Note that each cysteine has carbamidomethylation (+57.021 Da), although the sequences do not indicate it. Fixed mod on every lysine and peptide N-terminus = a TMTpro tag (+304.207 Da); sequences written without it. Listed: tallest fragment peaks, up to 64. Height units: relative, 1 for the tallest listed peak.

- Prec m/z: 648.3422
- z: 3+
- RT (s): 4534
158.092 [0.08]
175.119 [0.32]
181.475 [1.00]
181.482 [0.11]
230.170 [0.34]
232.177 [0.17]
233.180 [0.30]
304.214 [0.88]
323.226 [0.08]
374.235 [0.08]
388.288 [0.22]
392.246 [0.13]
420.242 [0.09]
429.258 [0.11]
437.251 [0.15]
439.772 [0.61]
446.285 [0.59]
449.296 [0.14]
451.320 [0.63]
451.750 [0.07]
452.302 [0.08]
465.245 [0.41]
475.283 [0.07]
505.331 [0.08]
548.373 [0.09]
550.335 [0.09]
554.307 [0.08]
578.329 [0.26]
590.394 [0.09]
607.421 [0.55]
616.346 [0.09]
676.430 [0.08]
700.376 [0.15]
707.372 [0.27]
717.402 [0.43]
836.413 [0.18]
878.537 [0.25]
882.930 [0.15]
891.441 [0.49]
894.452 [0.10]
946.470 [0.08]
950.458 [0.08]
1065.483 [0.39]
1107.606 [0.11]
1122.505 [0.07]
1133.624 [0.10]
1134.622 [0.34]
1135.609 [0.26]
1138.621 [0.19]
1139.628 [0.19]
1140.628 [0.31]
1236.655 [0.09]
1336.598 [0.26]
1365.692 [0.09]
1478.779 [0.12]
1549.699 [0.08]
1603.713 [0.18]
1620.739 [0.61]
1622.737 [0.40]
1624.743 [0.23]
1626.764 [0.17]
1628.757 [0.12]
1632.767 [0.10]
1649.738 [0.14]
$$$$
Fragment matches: 158.09: y1-NH3; 175.12: y1; 304.21: y2^2; 437.25: a1; 439.77: y5^2; 465.25: b1; 550.34: a2; 554.31: y7^2; 578.33: b2; 590.39: y2-NH3; 607.42: y2; 707.37: b3; 836.41: b4; 878.54: y5; 950.46: b5; 1065.48: b6; 1107.61: y7; 1122.51: b7; 1236.66: y8; 1336.60: b9; 1365.69: y9; 1478.78: y10
Ranked matches:
1. CLEENN[+0.9840]GVDKR, favoured
2. CIEENN[+0.9840]GVDKR, outside chance
The sequence fits with Ile and with Leu.
Measured neutral mass: 1942.005 Da

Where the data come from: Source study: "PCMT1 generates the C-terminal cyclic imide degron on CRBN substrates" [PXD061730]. Species in the dataset: Homo sapiens and Mus musculus. The sample: run type: fraction series; material: hippocampus; tmt channels: wild type and Crbn knockout mice (4 each); fraction: 10. Digestion of the proteins employed trypsin. Fragment spectra were generated by HCD and measured on Orbitrap Eclipse.